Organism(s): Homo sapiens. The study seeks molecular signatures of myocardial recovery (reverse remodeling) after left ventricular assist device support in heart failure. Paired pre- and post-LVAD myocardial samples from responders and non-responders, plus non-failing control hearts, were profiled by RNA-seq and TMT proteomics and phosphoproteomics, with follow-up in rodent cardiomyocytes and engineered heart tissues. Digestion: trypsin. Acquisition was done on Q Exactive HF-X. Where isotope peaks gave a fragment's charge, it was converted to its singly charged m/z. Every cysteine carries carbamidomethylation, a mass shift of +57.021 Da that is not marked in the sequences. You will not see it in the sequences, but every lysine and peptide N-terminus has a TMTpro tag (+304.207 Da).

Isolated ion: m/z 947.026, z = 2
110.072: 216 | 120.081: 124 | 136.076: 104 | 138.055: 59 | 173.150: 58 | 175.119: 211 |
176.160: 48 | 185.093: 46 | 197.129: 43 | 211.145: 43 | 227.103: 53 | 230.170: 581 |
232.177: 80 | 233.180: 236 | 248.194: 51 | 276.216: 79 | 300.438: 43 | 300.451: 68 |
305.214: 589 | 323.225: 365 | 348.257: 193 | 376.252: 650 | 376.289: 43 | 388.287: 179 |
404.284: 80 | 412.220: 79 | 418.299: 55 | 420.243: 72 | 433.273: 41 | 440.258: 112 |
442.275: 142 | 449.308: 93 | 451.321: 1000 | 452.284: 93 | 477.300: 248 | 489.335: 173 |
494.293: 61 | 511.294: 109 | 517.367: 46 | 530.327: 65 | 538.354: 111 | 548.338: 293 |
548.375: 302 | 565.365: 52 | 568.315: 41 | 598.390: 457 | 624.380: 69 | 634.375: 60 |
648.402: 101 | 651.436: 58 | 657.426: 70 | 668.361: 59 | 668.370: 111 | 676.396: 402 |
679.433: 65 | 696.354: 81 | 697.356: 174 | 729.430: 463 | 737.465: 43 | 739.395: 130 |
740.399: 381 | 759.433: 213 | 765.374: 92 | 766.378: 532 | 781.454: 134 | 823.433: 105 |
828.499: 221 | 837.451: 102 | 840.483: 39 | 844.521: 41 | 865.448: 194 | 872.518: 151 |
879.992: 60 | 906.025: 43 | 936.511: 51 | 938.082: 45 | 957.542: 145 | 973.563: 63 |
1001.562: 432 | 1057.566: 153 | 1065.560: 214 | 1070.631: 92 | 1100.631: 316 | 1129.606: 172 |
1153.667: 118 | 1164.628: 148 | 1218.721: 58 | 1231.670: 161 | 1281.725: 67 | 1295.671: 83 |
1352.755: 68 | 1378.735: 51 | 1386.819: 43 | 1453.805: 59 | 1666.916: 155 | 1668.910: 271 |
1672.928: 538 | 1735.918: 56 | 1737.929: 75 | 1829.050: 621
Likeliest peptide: ATAQM[Oxidation]LEVMFK (high)
Modified residues: oxidation on M5
Formula: C72[13C]14H143N15[15N]4O23S2
Calculated mass: 1892.0397 Da
Bond coverage: 10 of 10
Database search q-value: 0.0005
Protein match: Lipopolysaccharide-binding protein (LBP, P18428)
Protein positions: 238-248
Organism: Homo sapiens
Order not fixed by the main ion series: none
Explained peaks:
- 120.08: immonium F
- 305.21: cleaved tag
- 348.26: a1
- 376.25: b1
- 449.31: a2
- 451.32: y1
- 477.30: b2
- 530.33: b3-H2O
- 548.34: b3
- 598.39: y2
- 648.40: a4
- 676.40: b4
- 729.43: y3
- 759.43: b5-CH4SO
- 823.43: b5
- 828.50: y4
- 872.52: b6-CH4SO
- 936.51: b6
- 957.54: y5
- 1001.56: b7-CH4SO
- 1065.56: b7
- 1070.63: y6
- 1100.63: b8-CH4SO
- 1153.67: y7-CH4SO
- 1164.63: b8
- 1231.67: b9-CH4SO
- 1281.73: y8-CH4SO
- 1295.67: b9
- 1352.76: y9-CH4SO
- 1378.74: b10-CH4SO
- 1453.81: y10-CH4SO